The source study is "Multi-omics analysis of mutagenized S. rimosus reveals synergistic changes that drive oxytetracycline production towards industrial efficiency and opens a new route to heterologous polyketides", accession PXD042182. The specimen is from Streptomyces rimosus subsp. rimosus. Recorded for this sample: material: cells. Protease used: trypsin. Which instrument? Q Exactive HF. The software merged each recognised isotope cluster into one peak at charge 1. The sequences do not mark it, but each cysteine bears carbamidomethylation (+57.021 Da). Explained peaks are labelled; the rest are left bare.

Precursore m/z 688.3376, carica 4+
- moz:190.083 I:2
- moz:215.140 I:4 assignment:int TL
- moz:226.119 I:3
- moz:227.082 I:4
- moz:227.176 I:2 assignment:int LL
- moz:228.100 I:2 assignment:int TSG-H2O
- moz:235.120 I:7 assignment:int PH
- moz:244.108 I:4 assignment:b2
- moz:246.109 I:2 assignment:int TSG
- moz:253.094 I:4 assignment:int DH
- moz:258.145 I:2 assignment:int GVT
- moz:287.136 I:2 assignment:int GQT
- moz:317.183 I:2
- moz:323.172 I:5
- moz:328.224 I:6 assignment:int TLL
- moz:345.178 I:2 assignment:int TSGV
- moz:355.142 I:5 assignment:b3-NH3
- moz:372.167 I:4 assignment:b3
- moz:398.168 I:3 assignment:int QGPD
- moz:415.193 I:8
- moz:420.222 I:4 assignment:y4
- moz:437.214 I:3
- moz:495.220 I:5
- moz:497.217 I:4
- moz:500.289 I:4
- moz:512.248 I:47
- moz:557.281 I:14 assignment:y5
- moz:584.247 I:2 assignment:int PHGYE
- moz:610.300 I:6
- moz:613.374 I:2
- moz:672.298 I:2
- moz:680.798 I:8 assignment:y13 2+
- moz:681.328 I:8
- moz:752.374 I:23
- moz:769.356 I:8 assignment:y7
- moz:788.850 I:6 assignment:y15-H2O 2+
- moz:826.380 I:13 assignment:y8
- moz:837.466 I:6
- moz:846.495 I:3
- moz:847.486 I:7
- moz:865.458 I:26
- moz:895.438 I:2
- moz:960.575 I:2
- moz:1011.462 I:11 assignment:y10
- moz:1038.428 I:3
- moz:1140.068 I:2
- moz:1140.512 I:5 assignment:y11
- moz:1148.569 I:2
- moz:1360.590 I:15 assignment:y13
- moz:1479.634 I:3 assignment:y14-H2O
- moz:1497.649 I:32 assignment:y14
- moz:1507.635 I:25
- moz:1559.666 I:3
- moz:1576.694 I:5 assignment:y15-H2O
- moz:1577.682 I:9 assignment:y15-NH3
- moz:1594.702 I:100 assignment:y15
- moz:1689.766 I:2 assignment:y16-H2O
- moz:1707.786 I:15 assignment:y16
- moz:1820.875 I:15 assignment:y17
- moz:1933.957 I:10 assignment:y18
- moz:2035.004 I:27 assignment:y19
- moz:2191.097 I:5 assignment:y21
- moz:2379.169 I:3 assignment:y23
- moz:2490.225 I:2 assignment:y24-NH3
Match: WGQTSGVTLLLPHGYEGQGPDHSSAR (secure)
Explained intensity: 63%; Cleavages seen: 16 of 25; Source protein: Multifunctional 2-oxoglutarate metabolism enzyme (kgd, A0ABY3YYC2); Residues: 1050-1075; Residues the ladder does not order: W1-G2, T4-S5, G6-V7, G14-Y15, G17-Q18, P20-D21, S23-R26